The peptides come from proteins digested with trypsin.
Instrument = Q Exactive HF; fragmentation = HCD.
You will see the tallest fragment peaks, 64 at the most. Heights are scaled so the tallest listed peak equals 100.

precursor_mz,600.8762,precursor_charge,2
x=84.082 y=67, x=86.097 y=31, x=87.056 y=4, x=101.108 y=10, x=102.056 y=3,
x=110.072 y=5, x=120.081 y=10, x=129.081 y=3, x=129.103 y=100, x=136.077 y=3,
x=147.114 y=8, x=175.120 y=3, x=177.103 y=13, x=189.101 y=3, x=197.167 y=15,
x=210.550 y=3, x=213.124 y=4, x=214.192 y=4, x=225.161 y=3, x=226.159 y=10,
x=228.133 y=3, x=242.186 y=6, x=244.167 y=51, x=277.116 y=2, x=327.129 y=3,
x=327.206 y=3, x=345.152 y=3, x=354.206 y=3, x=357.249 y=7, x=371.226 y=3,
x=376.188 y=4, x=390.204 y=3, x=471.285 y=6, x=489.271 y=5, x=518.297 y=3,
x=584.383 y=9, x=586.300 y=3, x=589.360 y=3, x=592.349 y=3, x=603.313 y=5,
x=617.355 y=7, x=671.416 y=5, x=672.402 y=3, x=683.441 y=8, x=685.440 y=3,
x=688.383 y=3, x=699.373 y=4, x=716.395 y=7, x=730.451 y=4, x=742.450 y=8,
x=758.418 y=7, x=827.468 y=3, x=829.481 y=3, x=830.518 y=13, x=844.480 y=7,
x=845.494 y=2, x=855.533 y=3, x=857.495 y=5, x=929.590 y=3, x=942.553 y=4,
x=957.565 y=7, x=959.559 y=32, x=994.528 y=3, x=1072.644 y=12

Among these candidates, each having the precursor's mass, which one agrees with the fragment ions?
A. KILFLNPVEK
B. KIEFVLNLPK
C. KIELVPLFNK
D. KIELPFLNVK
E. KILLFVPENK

Candidate B, KIEFVLNLPK. The b and y ions that match come to 4 for A, 16 for B, 6 for C, 6 for D and 5 for E.

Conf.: high
Marked peaks: {"imm. K-NH3": 84.082, "imm. L/I": 86.097, "imm. N": 87.056, "a1": 101.108, "imm. E": 102.056, "imm. F": 120.081, "y1-H2O": 129.103, "y1": 147.114, "a2": 214.192, "b2-NH3": 225.161, "internal LN": 228.133, "b2": 242.186, "y2": 244.167, "internal EF": 277.116, "b3-NH3": 354.206, "y3": 357.249, "b3": 371.226, "internal EFV": 376.188, "internal IEF": 390.204, "y4": 471.285, "internal IEFV": 489.271, "b4": 518.297, "y5": 584.383, "prec-NH3(2+)": 592.349, "b5": 617.355, "y6": 683.441, "b6": 730.451, "b7-NH3": 827.468, "y7": 830.518, "b7": 844.480, "b8": 957.565, "y8": 959.559, "y9": 1072.644}